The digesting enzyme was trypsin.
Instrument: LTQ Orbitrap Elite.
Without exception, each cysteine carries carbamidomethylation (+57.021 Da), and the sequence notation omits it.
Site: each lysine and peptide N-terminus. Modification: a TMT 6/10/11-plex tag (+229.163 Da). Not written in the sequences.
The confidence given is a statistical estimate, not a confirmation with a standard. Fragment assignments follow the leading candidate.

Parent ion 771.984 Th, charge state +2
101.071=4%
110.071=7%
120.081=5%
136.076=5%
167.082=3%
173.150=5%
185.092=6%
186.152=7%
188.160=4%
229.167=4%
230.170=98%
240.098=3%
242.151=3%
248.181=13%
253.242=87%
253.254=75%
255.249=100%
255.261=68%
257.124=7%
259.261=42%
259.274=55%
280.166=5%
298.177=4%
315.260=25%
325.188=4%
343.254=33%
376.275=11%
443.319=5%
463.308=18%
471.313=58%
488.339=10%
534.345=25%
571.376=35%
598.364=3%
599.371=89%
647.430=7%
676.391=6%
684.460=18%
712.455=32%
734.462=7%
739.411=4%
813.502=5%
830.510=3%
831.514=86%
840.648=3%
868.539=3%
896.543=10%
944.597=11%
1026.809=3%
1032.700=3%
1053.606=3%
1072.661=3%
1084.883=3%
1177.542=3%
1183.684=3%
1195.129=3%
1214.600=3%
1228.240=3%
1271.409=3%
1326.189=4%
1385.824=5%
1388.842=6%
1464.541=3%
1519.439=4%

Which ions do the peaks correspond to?
y1 +K = 376.275 | y2 +S = 463.308 | y3 +A = 534.345 | y4 +I = 647.430 | y5 +S = 734.462 | y6 +P = 831.514 | y7 +I = 944.597 | y8 +Q = 1072.661 | b1 +L = 343.254 | b2 +Q = 471.313 | b3 +Q = 599.371 | b4 +I = 712.455 | b6 +PS = 896.543 | y6-H2O = 813.502 | y9-NH3 = 1183.684 | a1 = 315.260 | a2 = 443.319 | a3 = 571.376 | a4 = 684.460 | int. IPS-H2O = 280.166 | int. IPS = 298.177 | imm. Q = 101.071 | tag ion = 230.170

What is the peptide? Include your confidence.
LQQIPSIASK
Probability: 99%

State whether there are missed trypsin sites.
Zero missed sites.

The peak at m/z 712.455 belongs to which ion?
Peak m/z 712.455 -> b4: the first 4 residues (LQQI), charge 1+.

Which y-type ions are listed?
y1, y2, y3, y4, y5, y6, y7 and y8.

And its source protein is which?
Large ribosomal subunit protein mL39 (MGAL_10B003567, A0A8B6FKD2), residues 224 to 233; the same sequence is also encoded elsewhere (other genes: 1).